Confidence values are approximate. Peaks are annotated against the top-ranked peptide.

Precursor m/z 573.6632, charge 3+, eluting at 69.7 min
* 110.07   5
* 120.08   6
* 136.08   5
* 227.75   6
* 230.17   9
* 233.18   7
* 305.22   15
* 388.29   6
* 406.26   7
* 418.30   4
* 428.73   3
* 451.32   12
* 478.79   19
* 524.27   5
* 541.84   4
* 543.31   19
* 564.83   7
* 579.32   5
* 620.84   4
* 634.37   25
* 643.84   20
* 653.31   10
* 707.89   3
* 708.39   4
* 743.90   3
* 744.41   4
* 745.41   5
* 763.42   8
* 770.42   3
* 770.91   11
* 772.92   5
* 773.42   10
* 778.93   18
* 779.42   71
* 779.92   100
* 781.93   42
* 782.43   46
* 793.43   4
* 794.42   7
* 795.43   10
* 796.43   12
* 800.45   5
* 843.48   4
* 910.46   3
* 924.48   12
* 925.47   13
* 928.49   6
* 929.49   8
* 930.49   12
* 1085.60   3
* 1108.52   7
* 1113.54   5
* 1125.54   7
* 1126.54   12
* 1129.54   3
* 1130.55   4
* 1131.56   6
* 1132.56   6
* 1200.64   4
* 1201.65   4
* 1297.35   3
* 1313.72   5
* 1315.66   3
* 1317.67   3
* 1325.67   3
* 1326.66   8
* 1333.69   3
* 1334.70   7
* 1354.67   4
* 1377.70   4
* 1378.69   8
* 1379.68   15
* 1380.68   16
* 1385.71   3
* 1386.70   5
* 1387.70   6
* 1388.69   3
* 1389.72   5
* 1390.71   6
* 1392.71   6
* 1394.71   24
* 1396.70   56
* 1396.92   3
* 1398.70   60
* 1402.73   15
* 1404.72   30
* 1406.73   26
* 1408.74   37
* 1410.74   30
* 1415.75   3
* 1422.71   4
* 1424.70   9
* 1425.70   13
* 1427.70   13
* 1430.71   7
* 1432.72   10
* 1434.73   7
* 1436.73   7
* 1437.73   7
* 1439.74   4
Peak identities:
ion	m/z
y1	451.32
y4	843.48
y5++	478.79
y6++	543.31
y7	1200.64
y8	1313.72
b1	406.26
b3	634.37
b4	763.42
b4-H2O	745.41
cleaved tag	305.22
Candidates:
- (+304.21)-TLDEILQEK(+304.21) plus a sodium ion in place of a proton (+21.982 Da), site not determined: 0.25
Precursor neutral mass: 1717.968 Da

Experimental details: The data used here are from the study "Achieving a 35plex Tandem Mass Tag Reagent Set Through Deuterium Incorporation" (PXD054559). Species of origin: Homo sapiens. Sample conditions: material: cells. The enzyme used for digestion was trypsin. Fragmentation type: HCD.